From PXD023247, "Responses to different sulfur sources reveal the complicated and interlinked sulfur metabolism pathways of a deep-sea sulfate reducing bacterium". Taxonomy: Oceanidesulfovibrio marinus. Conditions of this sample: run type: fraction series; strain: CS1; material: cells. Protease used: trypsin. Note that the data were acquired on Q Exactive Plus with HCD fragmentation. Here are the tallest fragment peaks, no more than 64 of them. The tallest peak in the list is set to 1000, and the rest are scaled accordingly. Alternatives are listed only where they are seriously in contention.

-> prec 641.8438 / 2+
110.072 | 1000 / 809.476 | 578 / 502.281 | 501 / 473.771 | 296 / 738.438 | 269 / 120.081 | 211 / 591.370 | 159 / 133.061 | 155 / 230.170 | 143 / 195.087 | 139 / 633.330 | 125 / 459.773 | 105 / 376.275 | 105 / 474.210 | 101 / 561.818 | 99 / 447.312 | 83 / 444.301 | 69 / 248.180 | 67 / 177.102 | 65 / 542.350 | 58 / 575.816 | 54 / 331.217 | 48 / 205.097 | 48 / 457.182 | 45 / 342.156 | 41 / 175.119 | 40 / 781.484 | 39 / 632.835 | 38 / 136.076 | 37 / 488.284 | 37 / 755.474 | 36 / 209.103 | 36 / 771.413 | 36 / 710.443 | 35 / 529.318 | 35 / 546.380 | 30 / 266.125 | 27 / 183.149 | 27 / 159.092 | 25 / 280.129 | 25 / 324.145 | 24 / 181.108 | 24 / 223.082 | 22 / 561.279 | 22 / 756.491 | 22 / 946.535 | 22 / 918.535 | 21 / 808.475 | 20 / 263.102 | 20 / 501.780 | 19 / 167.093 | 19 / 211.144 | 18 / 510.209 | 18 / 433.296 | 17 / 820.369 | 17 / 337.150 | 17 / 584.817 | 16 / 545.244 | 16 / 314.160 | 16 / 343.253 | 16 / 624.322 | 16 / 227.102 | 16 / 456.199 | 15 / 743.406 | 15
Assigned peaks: 110.072 -> Imm-H, 120.081 -> Imm-F, 133.061 -> y1, 167.093 -> int(HG-CO), 177.102 -> int(GF-CO), 181.108 -> int(AH-CO), 195.087 -> int(HG), 205.097 -> int(GF), 209.103 -> int(AH), 230.170 -> whole tag, 263.102 -> y2-NH3, 266.125 -> int(AHG), 280.129 -> y2, 331.217 -> b1, 337.150 -> y3, 342.156 -> int(HGF), 444.301 -> b2, 456.199 -> y4-H2O, 457.182 -> y4-NH3, 473.771 -> b6²⁺, 474.210 -> y4, 502.281 -> b7²⁺, 545.244 -> y5, 575.816 -> b8²⁺, 591.370 -> b3, 632.835 -> precursor-H2O²⁺, 633.330 -> precursor-NH3²⁺, 710.443 -> a4, 738.438 -> b4, 781.484 -> a5, 809.476 -> b5, 918.535 -> a6, 946.535 -> b6
Plausible peptides:
1. (tmt)-TLFFAHGFN, almost certain, 99%
Modifications: a TMT 6/10/11-plex tag on the N-terminus
Theoretical neutral mass: 1281.6709 Da
Precursor error: +1.7 ppm
Share of listed intensity explained: 80%
Termini: one end was not made by the enzyme
Order not fixed by the main ion series: none